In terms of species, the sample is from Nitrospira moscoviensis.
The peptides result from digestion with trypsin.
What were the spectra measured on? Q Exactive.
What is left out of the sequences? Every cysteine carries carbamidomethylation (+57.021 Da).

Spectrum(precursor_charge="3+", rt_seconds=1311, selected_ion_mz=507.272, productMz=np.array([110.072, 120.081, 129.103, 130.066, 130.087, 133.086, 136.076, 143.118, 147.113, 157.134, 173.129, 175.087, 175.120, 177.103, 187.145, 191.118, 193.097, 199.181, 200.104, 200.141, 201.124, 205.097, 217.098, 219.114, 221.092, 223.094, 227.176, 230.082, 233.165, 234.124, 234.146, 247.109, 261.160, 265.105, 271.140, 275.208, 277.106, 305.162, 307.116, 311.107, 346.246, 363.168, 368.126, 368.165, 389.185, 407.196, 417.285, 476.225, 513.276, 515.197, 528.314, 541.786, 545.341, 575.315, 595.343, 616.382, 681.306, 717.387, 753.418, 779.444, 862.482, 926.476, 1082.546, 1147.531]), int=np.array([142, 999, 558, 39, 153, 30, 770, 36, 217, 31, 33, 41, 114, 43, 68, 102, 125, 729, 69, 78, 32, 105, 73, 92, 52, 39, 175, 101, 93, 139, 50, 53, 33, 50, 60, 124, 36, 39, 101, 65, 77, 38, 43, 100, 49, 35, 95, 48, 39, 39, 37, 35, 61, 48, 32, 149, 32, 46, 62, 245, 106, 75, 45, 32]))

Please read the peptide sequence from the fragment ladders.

The precursor, m/z 507.272 with charge state 3+, has neutral mass 1518.794 Da.

y series, read from the C-terminus, starting from water plus a proton (19.018):
y1 147.113: +128.095 = K
y2 275.208: +128.095 = K
y3 346.246: +71.038 = A
y4 417.285: +71.039 = A
y5 545.341: +128.056 = Q
y6 616.382: +71.041 = A
y7 779.444: +163.062 = Y
y8 926.476: +147.032 = M(+15.99)
From the final y ion to the full peptide (MH+): 593.33 = an unread stretch

Combined: <593.33>M(ox)YAQAAKK. These steps give only the mass of each gap.

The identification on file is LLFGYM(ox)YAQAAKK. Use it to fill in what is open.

The gap of 593.33 is LLFGY, calculated 593.321.
Total: 1518.790 Da calculated, 1518.794 Da from the precursor.

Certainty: 99%
Annotation: 147.113: y1; 275.208: y2; 346.246: y3; 417.285: y4; 545.341: y5; 616.382: y6; 779.444: y7; 926.476: y8; 227.176: b2; 129.103: y1-H2O; 130.087: y1-NH3; 528.314: y5-NH3; 862.482: y8-CH4SO; 199.181: a2; 177.103: int(FG-CO); 193.097: int(GY-CO); 200.104: int(AQ); 200.141: int(AK); 205.097: int(FG); 221.092: int(GY); 233.165: int(LF-CO); 261.160: int(LF); 271.140: int(AQA); 311.107: int(YM(ox)); 363.168: int(YAQ); 368.126: int(GYM(ox)); 515.197: int(FGYM(ox)); 120.081: immonium F; 136.076: immonium Y